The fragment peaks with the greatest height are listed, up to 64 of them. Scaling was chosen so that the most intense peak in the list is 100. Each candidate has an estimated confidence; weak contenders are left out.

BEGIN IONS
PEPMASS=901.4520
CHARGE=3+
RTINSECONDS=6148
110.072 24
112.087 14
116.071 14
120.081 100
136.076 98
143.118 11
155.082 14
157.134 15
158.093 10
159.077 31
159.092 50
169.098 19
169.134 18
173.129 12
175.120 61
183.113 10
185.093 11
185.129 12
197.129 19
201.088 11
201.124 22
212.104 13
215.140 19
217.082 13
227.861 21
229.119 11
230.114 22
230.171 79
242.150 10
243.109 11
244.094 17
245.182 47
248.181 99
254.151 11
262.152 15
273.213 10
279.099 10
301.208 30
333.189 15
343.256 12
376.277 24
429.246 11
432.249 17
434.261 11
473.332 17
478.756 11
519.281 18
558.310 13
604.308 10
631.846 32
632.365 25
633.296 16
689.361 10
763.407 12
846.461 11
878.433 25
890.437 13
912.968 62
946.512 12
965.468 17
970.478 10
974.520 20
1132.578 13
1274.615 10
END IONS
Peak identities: 175.120 is y1 +R; 262.152 is y2 +S; 333.189 is y3 +A; 604.308 is y6 +AAE; 631.846 is y11(2+); 689.361 is y12(2+) +D; 912.968 is y16(2+); 970.478 is y17(2+) +N[Deamidated]; 301.208 is b1 +[TMT6plex]-A; 432.249 is b2 +M; 519.281 is b3 +S; 632.365 is b4 +I; 763.407 is b5 +M; 878.433 is b6 +N[Deamidated]; 965.468 is b7 +S; 158.093 is y1-NH3; 1132.578 is y10-NH3; 273.213 is a1; 112.087 is immonium R-NH3; 120.081 is immonium F; 230.171 is cleaved tag
Peptide: [TMT6plex]-AMSIMN[Deamidated]SFVNDIFERIAAEASR
Match confidence: confident
Next best: none in contention
Modifications: a TMT 6/10/11-plex tag on the N-terminus and deamidation on N6 | Theoretical neutral mass: 2701.3407 Da | Explained intensity: 40% | Bonds covered: 13 of 21 | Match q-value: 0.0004 | Source protein: Histone H2B (His2B, P02283) | Position in protein: 56-77 | Species: Drosophila melanogaster | Measured neutral mass: 2701.334 Da

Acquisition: Derived from Drosophila melanogaster. Proteolysis: trypsin. Fragmentation technique: HCD.